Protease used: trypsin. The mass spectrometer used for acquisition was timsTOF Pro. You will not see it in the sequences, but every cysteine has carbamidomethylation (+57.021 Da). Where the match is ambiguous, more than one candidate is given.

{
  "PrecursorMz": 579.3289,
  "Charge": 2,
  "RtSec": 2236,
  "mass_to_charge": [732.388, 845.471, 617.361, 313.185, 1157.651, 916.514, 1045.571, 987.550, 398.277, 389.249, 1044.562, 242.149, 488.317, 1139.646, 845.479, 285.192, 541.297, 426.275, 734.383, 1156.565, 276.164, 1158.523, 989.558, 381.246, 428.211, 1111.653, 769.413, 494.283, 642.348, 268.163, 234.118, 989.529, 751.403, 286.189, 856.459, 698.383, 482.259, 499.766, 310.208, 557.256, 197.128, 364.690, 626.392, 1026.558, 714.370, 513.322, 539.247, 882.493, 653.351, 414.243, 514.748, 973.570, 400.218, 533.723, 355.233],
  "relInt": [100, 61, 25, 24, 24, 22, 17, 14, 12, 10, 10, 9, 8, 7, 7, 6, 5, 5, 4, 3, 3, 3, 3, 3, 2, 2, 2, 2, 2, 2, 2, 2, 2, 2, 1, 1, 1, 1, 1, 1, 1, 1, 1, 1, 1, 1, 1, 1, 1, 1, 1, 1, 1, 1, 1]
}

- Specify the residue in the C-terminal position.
  R, arginine.

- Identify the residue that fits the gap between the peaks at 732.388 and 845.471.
  The gap comes to 113.083. The residue that fits is leucine or isoleucine (L/I), residue mass 113.084.

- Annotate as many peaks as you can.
  242.15 (b3), 276.16 (y2), 285.19 (a4), 313.19 (b4), 389.25 (y3), 398.28 (a5), 426.28 (b5), 488.32 (y4), 494.28 (y9++), 541.30 (b6), 617.36 (y5), 714.37 (y6-H2O), 732.39 (y6), 751.40 (b8-H2O), 769.41 (b8), 845.47 (y7), 882.49 (b9), 916.51 (y8), 987.55 (y9), 1026.56 (y10-H2O), 1044.56 (y10), 1157.65 (parent)

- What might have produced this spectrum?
  #1 LGAAIDEVLTR: 0.99